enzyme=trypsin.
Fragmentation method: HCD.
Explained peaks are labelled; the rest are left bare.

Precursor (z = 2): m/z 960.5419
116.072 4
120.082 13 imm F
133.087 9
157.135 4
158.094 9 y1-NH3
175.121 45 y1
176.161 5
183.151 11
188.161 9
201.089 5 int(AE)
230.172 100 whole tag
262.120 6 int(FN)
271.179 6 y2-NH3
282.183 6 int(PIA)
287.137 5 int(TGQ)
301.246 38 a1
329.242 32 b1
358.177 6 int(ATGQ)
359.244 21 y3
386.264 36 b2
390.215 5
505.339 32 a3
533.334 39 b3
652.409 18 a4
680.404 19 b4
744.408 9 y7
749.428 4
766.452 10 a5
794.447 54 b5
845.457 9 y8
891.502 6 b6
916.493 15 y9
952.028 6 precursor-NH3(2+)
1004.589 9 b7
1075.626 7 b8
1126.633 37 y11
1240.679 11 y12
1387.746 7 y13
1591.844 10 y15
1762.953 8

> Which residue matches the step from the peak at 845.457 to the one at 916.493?
A residue mass of 71.037, that of alanine (A), matches the observed gap of 71.036.

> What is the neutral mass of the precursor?
The expression (m/z − 1.00728) × 2 evaluates to 1919.069 Da.

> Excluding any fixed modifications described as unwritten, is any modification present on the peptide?
Yes. Reportable: a TMT 6/10/11-plex tag on the N-terminus.

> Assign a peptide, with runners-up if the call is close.
1. [TMT6plex]-VGFFNPIATGQAEALR [very high, 99%]